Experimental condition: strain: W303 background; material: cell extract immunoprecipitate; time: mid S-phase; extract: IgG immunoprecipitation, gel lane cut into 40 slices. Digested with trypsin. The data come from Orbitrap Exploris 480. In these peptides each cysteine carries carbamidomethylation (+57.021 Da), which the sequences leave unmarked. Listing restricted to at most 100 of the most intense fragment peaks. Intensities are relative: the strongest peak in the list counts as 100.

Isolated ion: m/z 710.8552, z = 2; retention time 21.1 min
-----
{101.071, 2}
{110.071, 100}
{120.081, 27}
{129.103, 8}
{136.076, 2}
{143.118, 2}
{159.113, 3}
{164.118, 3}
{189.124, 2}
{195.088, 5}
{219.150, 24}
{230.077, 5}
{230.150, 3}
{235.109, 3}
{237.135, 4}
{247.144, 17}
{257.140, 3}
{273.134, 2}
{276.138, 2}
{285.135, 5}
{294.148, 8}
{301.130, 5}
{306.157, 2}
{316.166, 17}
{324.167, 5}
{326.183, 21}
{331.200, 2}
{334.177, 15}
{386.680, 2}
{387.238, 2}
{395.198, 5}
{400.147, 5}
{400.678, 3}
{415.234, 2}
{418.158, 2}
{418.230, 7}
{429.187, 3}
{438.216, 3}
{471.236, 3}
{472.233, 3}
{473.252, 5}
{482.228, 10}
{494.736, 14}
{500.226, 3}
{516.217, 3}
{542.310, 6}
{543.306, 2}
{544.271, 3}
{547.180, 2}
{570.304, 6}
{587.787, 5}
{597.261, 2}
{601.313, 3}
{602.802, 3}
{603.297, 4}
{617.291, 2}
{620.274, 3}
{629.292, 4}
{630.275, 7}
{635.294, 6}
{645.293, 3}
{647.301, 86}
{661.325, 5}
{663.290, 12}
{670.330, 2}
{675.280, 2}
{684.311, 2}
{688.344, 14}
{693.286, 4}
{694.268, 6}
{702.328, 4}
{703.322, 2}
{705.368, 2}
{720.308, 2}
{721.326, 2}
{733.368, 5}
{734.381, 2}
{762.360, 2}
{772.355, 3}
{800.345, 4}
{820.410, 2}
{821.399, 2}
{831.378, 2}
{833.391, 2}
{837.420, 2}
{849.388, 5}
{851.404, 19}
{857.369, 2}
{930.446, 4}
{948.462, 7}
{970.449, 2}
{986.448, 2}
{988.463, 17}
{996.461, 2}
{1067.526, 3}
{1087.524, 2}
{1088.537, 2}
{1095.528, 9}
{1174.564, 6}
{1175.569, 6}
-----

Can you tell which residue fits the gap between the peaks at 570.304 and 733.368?
The match is tyrosine (Y): gap 163.064, residue mass 163.063.

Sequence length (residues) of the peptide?
The peptide has 12 residues.

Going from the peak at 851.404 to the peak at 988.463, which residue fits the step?
Peak-to-peak difference 137.059; matches histidine (H), residue mass 137.059.

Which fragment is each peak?
189.12 (y2 +GL) | 326.18 (y3 +H) | 473.25 (y4 +F) | 601.31 (y5 +Q) | 688.34 (y6 +S) | 851.40 (y7 +Y) | 988.46 (y8 +H) | 494.74 (y8²⁺) | 1087.52 (y9 +V) | 544.27 (y9²⁺) | 1174.56 (y10 +S) | 587.79 (y10²⁺) | 661.33 (y11²⁺ +F) | 247.14 (b2 +VF) | 334.18 (b3 +S) | 570.30 (b5 +VH) | 733.37 (b6 +Y) | 948.46 (b8 +SQ) | 1095.53 (b9 +F) | 670.33 (y6-H2O) | 833.39 (y7-H2O) | 970.45 (y8-H2O) | 316.17 (b3-H2O) | 415.23 (b4-H2O) | 930.45 (b8-H2O) | 219.15 (a2) | 542.31 (a5) | 705.37 (a6) | 1067.53 (a9) | 195.09 (HG internal) | 235.11 (FS internal) | 237.14 (VH internal) | 257.14 (FH-CO internal) | 273.13 (HY-CO internal) | 285.14 (FH internal) | 301.13 (HY internal) | 306.16 (SVH-H2O internal) | 324.17 (SVH internal) | 471.24 (FSVH internal) | 500.23 (SQFH internal) | 101.07 (imm(Q)) | 110.07 (imm(H)) | 120.08 (imm(F)) | 136.08 (imm(Y)) | 1088.54 (y9 13C) | 1175.57 (y10 13C)

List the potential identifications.
VFSVHYSQFHGL (very strong, 99%)

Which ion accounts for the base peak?
m/z 110.071 is due to imm(H), that is, the immonium ion of histidine.

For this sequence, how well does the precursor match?
+1.6 ppm, based on a calculated m/z of 710.8540.